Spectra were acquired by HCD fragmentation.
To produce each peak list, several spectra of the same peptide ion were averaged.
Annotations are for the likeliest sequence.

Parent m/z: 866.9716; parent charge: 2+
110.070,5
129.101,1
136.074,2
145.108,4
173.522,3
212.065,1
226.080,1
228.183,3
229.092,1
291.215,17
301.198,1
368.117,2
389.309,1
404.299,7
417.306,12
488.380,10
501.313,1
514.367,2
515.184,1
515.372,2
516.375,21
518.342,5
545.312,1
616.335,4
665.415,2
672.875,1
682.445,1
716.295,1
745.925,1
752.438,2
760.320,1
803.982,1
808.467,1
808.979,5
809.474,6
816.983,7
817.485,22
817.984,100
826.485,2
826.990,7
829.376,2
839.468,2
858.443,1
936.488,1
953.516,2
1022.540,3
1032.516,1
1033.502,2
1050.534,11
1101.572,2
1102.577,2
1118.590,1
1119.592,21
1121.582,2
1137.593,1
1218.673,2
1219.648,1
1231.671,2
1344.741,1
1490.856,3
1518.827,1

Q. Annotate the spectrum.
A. y1 +K[iTRAQ4plex] at 291.22, y2 +I at 404.30, y3 +N at 518.34, y4 +F at 665.42, y5 +S at 752.44, y6 +S at 839.47, y7 +N at 953.52, b1 +[iTRAQ4plex]-K[iTRAQ4plex] at 417.31, b2 +V at 516.38, y3-NH3 at 501.31, y7-NH3 at 936.49, y8-H3PO4 at 1022.54, y9-H3PO4 at 1119.59, y10-H3PO4 at 1218.67, b4-H3PO4 at 682.45, b7-H2O at 1050.53, b9-H3PO4 at 1231.67, b9-H3PO4++ at 616.34, b10-H3PO4 at 1344.74, b10-H3PO4++ at 672.88, a1 at 389.31, a2 at 488.38, precursor-H3PO4++ at 817.98, cleaved tag at 145.11

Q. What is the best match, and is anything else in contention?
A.
#1 [iTRAQ4plex]-K[iTRAQ4plex]VPS[Phospho]NSSFNIK[iTRAQ4plex], very strong